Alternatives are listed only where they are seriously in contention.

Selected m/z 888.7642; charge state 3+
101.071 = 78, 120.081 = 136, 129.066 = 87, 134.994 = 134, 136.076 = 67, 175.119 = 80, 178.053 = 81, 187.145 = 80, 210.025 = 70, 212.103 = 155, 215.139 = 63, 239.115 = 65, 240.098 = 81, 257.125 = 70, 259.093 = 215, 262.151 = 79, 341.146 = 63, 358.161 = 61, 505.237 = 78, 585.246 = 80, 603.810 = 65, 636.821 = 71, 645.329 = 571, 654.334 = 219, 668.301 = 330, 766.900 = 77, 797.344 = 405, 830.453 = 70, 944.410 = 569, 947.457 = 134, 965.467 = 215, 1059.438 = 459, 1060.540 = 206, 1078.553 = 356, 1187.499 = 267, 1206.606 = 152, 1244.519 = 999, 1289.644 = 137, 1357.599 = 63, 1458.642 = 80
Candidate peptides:
1. EEVIQHQTIQTLGQDFEYNESR	fairly high, 90%
Chemical formula: C114H174N32O42 | Calculated mass: 2663.2463 Da | Error: +9.2 ppm | Intensity explained: 86%
Peaks accounted for:
175.119 → y(1)
262.151 → y(2)
505.237 → y(4)
668.301 → y(5)
797.344 → y(6)
944.410 → y(7)
1059.438 → y(8)
1187.499 → y(9)
1244.519 → y(10)
1357.599 → y(11)
1458.642 → y(12)
259.093 → b(2)
358.161 → b(3)
965.467 → b(8)
1078.553 → b(9)
1206.606 → b(10)
603.810 → b(10)^2
654.334 → b(11)^2
585.246 → y(9)-H2O^2
947.457 → b(8)-H2O
1060.540 → b(9)-H2O
1289.644 → b(11)-H2O
645.329 → b(11)-H2O^2
187.145 → TI-CO internal
215.139 → TI internal
101.071 → imm(Q)
120.081 → imm(F)
136.076 → imm(Y)

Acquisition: Sample source (organism): Homo sapiens. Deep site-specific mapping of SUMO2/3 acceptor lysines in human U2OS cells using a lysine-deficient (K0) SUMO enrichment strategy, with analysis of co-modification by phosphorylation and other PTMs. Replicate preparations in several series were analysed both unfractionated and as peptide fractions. Conditions of this sample: strain: U2OS; material: cells; method: Q Exactive HF; fraction: F2. Proteolysis: trypsin. Fragmentation method: HCD.